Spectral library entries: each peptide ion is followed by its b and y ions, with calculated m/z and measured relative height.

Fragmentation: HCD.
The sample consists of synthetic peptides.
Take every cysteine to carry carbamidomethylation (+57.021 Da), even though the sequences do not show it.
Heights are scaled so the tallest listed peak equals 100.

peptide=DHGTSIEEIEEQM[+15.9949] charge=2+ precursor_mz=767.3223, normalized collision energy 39
166.053(100%)[y1] 253.093(65%)[b2] 294.112(20%)[y2] 306.143(7%)[b6^2] 310.115(26%)[b3] 411.162(29%)[b4]
498.194(23%)[b5] 611.278(24%)[b6] 740.321(34%)[b7] 869.364(46%)[b8] 982.448(11%)[b9] 1111.490(5%)[b10]

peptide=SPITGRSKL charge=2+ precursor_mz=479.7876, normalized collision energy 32
132.102(2%)[y1] 185.092(28%)[b2] 298.176(6%)[b3] 331.203(2%)[y6^2] 387.745(5%)[y7^2] 399.224(3%)[b4]
414.240(4%)[b8^2] 436.272(34%)[y8^2] 560.352(25%)[y5] 612.346(1%)[b6] 661.399(100%)[y6] 774.483(50%)[y7]
827.473(2%)[b8] 871.536(3%)[y8]

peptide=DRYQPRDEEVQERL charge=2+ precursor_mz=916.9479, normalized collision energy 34
272.135(7%)[b2] 288.203(23%)[y2] 417.246(4%)[y3] 435.199(4%)[b3] 466.223(6%)[b7^2] 545.304(3%)[y4]
563.257(12%)[b4] 595.265(2%)[b9^2] 635.823(3%)[y10^2] 644.373(16%)[y5] 644.799(2%)[b10^2] 781.384(9%)[y12^2]
816.411(12%)[b6] 851.401(95%)[b13^2] 859.434(100%)[y13^2] 902.458(51%)[y7] 931.438(21%)[b7] 1017.485(16%)[y8]

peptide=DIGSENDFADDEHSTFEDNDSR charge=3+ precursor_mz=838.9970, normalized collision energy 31
175.119(18%)[y1] 229.118(59%)[b2] 262.151(100%)[y2] 286.140(18%)[b3] 373.172(6%)[b4] 491.221(36%)[y4]
604.252(15%)[y10^2] 606.248(21%)[y5] 668.774(6%)[y11^2] 735.290(22%)[y6] 783.801(11%)[y13^2] 819.319(34%)[y14^2]
882.359(30%)[y7] 892.853(36%)[y15^2] 950.367(11%)[y16^2] 983.406(38%)[y8] 1007.388(22%)[y17^2] 1070.438(66%)[y9]
1071.910(9%)[y18^2] 1143.936(32%)[y20^2] 1207.497(30%)[y10] 1451.567(12%)[y12]

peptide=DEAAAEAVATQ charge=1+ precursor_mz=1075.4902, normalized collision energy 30
147.076(11%)[y1] 245.077(11%)[b2] 248.124(16%)[y2] 316.114(50%)[b3] 387.151(59%)[b4] 458.188(48%)[b5]
587.231(63%)[b6] 658.268(100%)[b7] 757.336(27%)[b8] 828.373(9%)[b9]

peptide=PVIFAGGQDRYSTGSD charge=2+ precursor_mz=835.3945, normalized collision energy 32
134.045(2%)[y1] 197.128(100%)[b2] 221.077(3%)[y2] 278.098(2%)[y3] 310.213(46%)[b3] 379.146(2%)[y4]
457.281(13%)[b4] 528.318(6%)[b5] 646.325(1%)[b12^2] 737.334(2%)[y14^2] 785.342(14%)[y7] 900.369(5%)[y8]
1028.428(4%)[y9] 1041.548(3%)[b10] 1085.449(12%)[y10] 1142.471(66%)[y11] 1204.611(2%)[b11] 1213.508(55%)[y12]
1291.643(2%)[b12] 1360.576(70%)[y13] 1473.661(43%)[y14] 1572.729(7%)[y15]

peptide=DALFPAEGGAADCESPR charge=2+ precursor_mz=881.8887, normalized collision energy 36
175.119(7%)[y1] 187.071(70%)[b2] 272.172(21%)[y2] 300.155(62%)[b3] 359.204(20%)[y3] 447.224(2%)[b4]
488.246(5%)[y4] 648.277(63%)[y5] 658.780(11%)[y13^2] 732.315(1%)[y14^2] 763.304(15%)[y6] 834.341(19%)[y7]
905.378(9%)[y8] 962.400(17%)[y9] 1019.421(63%)[y10] 1148.464(35%)[y11] 1219.501(32%)[y12] 1316.554(100%)[y13]
1463.622(6%)[y14]

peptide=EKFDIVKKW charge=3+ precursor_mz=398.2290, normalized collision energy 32
205.097(40%)[y1] 231.147(6%)[y3^2] 280.681(11%)[y4^2] 333.192(100%)[y2] 337.223(24%)[y5^2] 394.737(12%)[y6^2]
405.213(4%)[b3] 461.287(79%)[y3] 468.271(26%)[y7^2] 494.795(25%)[b8^2] 520.240(18%)[b4] 560.355(47%)[y4]
633.324(6%)[b5] 673.440(12%)[y5] 788.466(12%)[y6]

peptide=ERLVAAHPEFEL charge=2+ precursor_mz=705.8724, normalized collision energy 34
132.102(3%)[y1] 286.151(4%)[b2] 389.222(36%)[b7^2] 408.213(4%)[y3] 437.748(9%)[b8^2] 498.303(3%)[b4]
502.270(57%)[b9^2] 569.341(5%)[b5] 575.804(17%)[b10^2] 634.308(18%)[y5] 640.378(38%)[b6] 771.367(2%)[y6]
777.437(100%)[b7] 1003.532(4%)[b9]